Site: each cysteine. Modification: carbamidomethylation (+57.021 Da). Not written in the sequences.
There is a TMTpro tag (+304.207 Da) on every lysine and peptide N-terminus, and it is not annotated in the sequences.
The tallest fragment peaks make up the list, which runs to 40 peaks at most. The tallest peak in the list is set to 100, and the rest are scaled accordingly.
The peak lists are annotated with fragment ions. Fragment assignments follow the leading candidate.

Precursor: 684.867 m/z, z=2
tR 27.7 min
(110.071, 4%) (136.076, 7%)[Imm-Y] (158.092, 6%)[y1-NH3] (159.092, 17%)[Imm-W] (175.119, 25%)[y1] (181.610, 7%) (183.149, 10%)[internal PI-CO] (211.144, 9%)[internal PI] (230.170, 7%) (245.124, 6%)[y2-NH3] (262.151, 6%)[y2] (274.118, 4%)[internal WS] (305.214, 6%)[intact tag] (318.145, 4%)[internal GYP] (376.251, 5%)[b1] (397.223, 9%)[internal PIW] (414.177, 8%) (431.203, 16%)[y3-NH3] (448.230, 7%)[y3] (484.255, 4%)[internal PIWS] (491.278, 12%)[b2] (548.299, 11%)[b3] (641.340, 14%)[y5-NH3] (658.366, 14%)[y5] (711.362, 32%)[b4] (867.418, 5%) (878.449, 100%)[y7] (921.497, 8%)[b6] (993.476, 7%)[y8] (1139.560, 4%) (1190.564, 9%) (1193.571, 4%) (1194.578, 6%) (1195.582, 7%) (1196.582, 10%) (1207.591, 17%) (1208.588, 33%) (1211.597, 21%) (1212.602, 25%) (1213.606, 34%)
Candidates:
* ADGYPIWSR: 99%
Modified residues: only the fixed ones | Monoisotopic mass: 1367.7158 Da | From protein: Telomeric repeat-binding factor 2-interacting protein 1 (TERF2IP, Q9NYB0) | Residues: 356-364 | Measured neutral mass: 1367.719 Da | Residues the ladder does not order: P5-I6

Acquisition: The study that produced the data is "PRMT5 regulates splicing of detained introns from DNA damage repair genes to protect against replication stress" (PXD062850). Source species: Homo sapiens. Proteins were cut into peptides with trypsin. MS/MS on Orbitrap Eclipse, fragmentation by HCD.